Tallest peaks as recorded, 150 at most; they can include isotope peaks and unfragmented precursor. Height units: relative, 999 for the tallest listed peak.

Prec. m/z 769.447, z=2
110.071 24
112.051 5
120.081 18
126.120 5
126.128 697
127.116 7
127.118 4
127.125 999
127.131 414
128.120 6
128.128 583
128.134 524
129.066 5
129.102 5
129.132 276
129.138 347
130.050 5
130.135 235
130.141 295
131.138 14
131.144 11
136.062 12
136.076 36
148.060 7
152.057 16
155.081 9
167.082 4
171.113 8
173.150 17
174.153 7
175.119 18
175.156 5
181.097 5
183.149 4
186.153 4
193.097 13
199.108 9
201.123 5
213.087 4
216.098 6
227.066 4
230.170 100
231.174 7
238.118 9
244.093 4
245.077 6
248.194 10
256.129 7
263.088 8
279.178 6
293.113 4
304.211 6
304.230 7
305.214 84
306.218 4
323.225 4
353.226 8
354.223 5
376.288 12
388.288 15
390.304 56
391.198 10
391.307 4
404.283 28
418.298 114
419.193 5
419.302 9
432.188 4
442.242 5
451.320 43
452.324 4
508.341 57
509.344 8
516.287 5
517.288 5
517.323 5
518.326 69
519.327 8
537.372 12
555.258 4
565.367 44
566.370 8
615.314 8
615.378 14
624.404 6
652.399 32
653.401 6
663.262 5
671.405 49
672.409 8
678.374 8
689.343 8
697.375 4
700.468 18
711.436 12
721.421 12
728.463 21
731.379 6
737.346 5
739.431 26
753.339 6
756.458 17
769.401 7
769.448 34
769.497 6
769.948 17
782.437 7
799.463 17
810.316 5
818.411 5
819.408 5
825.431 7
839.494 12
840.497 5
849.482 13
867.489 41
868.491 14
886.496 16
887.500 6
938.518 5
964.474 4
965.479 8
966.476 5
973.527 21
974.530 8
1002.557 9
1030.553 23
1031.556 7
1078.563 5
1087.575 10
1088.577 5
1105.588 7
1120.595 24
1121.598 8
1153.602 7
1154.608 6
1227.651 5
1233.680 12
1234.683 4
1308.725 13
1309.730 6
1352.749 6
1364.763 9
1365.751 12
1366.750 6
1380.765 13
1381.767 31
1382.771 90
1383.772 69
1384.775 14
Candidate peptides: {"[+304.2071]-LFSSQYGK[+304.2071]": 0.99}
Mods: a TMTpro tag on the N-terminus and a TMTpro tag on K8 | Monoisotopic mass: 1536.8797 Da | Bonds covered: 7 of 7 | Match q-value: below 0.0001 | Measured neutral mass: 1536.879 Da
Assignments: 451.320 = y1 | 508.341 = y2 | 671.405 = y3 | 799.463 = y4 | 886.496 = y5 | 973.527 = y6 | 1120.595 = y7 | 418.298 = b1 | 565.367 = b2 | 652.399 = b3 | 739.431 = b4 | 867.489 = b5 | 1030.553 = b6 | 1087.575 = b7 | 782.437 = y4-NH3 | 721.421 = b4-H2O | 849.482 = b5-H2O | 390.304 = a1 | 537.372 = a2 | 624.404 = a3 | 711.436 = a4 | 839.494 = a5 | 1002.557 = a6 | 769.448 = prec^2+ | 216.098 = int(SQ) | 120.081 = imm F | 136.076 = imm Y | 305.214 = intact tag | 126.120 = tag reporter | 126.128 = tag reporter | 127.118 = tag reporter | 127.125 = tag reporter | 127.131 = tag reporter | 128.128 = tag reporter | 128.134 = tag reporter | 129.132 = tag reporter | 129.138 = tag reporter | 130.135 = tag reporter | 130.141 = tag reporter | 131.138 = tag reporter | 131.144 = tag reporter | 306.218 = intact tag isotope | 391.307 = a1 isotope | 419.302 = b1 isotope | 452.324 = y1 isotope | 509.344 = y2 isotope | 566.370 = b2 isotope | 653.401 = b3 isotope | 672.409 = y3 isotope | 769.948 = prec^2+ isotope | 840.497 = a5 isotope | 868.491 = b5 isotope | 887.500 = y5 isotope | 974.530 = y6 isotope | 1031.556 = b6 isotope | 1088.577 = b7 isotope | 1121.598 = y7 isotope

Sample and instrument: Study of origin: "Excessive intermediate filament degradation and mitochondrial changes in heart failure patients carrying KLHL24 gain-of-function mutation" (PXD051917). Sample species: Homo sapiens. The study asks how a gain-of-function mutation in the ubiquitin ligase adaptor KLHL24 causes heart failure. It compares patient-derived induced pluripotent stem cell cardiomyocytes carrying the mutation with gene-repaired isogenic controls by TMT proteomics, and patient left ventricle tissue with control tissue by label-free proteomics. enzyme=trypsin. Acquired on Orbitrap Exploris 480 with HCD.